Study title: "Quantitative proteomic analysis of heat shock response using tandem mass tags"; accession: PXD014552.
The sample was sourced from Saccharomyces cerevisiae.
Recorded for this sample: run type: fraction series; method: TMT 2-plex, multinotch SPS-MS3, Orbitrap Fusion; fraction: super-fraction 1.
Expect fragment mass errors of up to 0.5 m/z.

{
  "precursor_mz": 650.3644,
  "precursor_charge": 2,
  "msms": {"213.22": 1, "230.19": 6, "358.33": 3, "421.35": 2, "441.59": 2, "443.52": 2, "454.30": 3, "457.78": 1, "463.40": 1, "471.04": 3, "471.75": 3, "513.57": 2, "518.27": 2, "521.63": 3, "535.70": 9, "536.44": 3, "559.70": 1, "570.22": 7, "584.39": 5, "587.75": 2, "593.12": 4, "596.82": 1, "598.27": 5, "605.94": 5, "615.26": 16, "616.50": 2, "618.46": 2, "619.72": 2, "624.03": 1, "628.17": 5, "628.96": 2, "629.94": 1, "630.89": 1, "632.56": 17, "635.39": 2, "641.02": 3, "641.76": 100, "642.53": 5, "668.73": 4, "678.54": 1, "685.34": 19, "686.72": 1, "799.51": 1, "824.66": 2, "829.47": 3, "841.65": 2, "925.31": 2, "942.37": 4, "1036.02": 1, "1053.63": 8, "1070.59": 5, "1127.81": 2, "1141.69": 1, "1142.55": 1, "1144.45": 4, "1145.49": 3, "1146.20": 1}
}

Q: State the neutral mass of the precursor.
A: Taking the proton mass 1.00728 off the m/z and then multiplying by 2 gives 1298.714 Da.

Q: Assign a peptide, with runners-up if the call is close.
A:
1. [TMT6plex]-QIVGNPSNK[GG] (highly likely)

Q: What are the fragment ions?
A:
mz,ion
358.33,b1
454.30,b2-NH3
471.75,y8(2+)
570.22,b3
641.76,parent-H2O(2+)
829.47,y7
942.37,y8

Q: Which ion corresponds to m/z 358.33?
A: m/z 358.33 is labelled b1, which refers to the first residue (Q), charge 1+.

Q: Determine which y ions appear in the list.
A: y7 and y8.